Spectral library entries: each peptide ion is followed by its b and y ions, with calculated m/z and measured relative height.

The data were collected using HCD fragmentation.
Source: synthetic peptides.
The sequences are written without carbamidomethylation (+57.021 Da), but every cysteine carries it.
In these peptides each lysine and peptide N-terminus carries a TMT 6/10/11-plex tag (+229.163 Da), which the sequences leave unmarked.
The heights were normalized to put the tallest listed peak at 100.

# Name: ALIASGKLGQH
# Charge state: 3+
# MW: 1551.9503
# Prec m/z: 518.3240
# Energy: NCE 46
m/z          abundance    Ion
--------------------------------------
156.077      100          y1
301.207      41           b1
341.157      3            y3
414.291      49           b2
454.241      1            y4
527.375      22           b3
550.366      16           b7++
598.413      9            b4
606.908      3            b8++
635.418      4            b9++
685.445      6            b5
742.466      2            b6

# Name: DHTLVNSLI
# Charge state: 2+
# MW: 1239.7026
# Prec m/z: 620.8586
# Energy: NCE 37
m/z          abundance    Ion
--------------------------------------
132.102      4            y1
245.186      11           y2
345.197      12           b1
348.698      100          b4++
398.232      56           b5++
455.253      51           b6++
482.256      29           b2
498.769      24           b7++
555.311      6            b8++
583.304      56           b3
696.388      66           b4
795.456      33           b5
909.499      11           b6
996.531      5            b7

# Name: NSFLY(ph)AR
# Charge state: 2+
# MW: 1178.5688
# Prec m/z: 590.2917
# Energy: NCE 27
m/z          abundance    Ion
--------------------------------------
175.119      100          y1
246.156      15           y2
344.213      61           b1
431.245      35           b2
489.186      17           y3
578.314      29           b3
602.270      19           y4
691.398      63           b4
749.338      25           y5
836.370      44           y6
934.427      38           b5
1005.464     42           b6

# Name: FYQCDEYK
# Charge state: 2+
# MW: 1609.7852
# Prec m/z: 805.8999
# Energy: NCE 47
m/z          abundance    Ion
--------------------------------------
376.276      35           y1
377.239      100          b1
539.339      19           y2
540.302      29           b2
668.361      19           b3
783.409      4            y4
828.391      2            b4
943.418      17           b5
1072.461     2            b6

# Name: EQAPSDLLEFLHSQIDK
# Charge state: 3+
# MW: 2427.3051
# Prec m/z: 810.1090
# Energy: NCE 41
m/z          abundance    Ion
--------------------------------------
359.213      16           b1
376.276      59           y1
478.772      9            y6++
487.271      33           b2
491.303      28           y2
558.308      67           b3
604.387      23           y3
732.445      17           y4
742.393      5            b5
805.425      1            b12++
819.477      50           y5
848.941      1            b13++
857.420      100          b6
956.536      19           y6
969.512      2            b15++
970.504      49           b7
1069.620     4            y7
1083.588     15           b8
1212.631     28           b9
1216.689     2            y8
1345.731     1            y9
1359.699     10           b10
1472.783     4            b11

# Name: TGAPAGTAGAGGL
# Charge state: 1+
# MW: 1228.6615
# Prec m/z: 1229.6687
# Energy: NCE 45
m/z          abundance    Ion
--------------------------------------
132.102      5            y1
189.123      3            y2
246.145      2            y3
331.218      46           b1
388.239      100          b2
459.276      60           b3
556.329      6            b4
627.366      8            b5
684.388      7            b6
785.435      2            b7
856.473      1            b8
913.494      1            b9

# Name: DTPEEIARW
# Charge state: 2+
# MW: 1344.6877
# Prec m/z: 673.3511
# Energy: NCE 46
m/z          abundance    Ion
--------------------------------------
205.097      10           y1
345.197      100          b1
361.198      9            y2
432.235      7            y3
446.245      96           b2
543.298      5            b3
545.319      15           y4
571.306      4            b8++
672.340      83           b4
674.362      15           y5
801.383      88           b5
803.405      9            y6
900.457      13           y7
914.467      7            b6
1001.505     18           y8

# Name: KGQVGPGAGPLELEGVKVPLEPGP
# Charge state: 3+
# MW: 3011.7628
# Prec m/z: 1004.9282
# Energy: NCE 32
m/z          abundance    Ion
--------------------------------------
116.071      13           y1
173.092      34           y2
270.145      100          y3
386.758      2            b3++
399.187      4            y4
436.292      3            b4++
464.803      9            b5++
513.329      2            b6++
541.840      9            b7++
577.358      21           b8++
587.428      6            b1
605.869      27           b9++
609.324      15           y6
654.395      3            b10++
708.393      4            y7
710.937      18           b11++
772.508      5            b3
775.459      45           b12++
832.001      18           b13++
871.577      12           b4
896.522      24           b14++
925.033      11           b15++
928.598      10           b5
974.567      6            b16++
1065.651     7            y8
1082.672     4            b7
1153.196     45           b17++
1153.709     50           b8
1164.719     2            y9
1202.730     50           b18++
1210.731     5            b9
1221.740     7            y10
1307.784     14           b10
1350.783     4            y11
1372.320     48           b21++
1420.868     2            b11
1463.867     3            y12
1549.910     2            b12

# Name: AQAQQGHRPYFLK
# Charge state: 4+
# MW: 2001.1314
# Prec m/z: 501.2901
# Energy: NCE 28
m/z          abundance    Ion
--------------------------------------
376.276      8            y1
429.266      8            b2
489.360      6            y2
500.303      8            b3
501.619      100          y10+++
505.267      4            b11+++
595.356      4            y7++
623.867      16           y8++
628.362      4            b4
687.896      14           y9++
757.397      2            b11++

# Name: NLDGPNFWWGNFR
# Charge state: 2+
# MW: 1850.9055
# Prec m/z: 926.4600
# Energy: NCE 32
m/z          abundance    Ion
--------------------------------------
175.119      10           y1
322.187      3            y2
344.213      25           b1
436.230      2            y3
457.297      13           b2
493.252      9            y4
572.324      100          b3
629.346      10           b4
679.331      9            y5
840.441      9            b6
987.510      16           b7
1126.522     1            y8
1173.589     12           b8
1223.574     6            y9
1280.596     72           y10
1359.668     4            b9
1395.623     11           y11
1416.690     2            b10
1508.707     6            y12
1530.733     1            b11

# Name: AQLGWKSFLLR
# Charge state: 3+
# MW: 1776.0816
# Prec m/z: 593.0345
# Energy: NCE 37
m/z          abundance    Ion
--------------------------------------
175.119      100          y1
301.207      33           b1
429.266      44           b2
542.350      22           b3
571.858      33           b6++
599.371      22           b4
615.374      56           b7++
618.377      22           y8++
635.388      22           y5
674.919      56           y9++
688.908      100          b8++
738.948      33           y10++
745.450      89           b9++
801.992      56           b10++

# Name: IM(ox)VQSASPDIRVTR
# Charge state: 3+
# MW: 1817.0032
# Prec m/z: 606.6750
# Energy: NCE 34
m/z          abundance    Ion
--------------------------------------
175.119      7            y1
322.714      100          y5++
343.254      5            b1
375.235      2            y3
428.754      3            y7++
490.290      3            b2
589.358      2            b3
644.420      2            y5
1174.598     2            b9

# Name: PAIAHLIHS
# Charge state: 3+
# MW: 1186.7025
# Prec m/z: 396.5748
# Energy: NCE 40
m/z          abundance    Ion
--------------------------------------
106.050      6            y1
243.109      26           y2
303.672      2            y5++
327.223      3            b1
339.190      1            y6++
356.193      4            y3
360.224      20           b5++
398.260      100          b2
416.766      1            b6++
469.277      2            y4
473.308      1            b7++
511.344      48           b3
582.381      67           b4
719.440      7            b5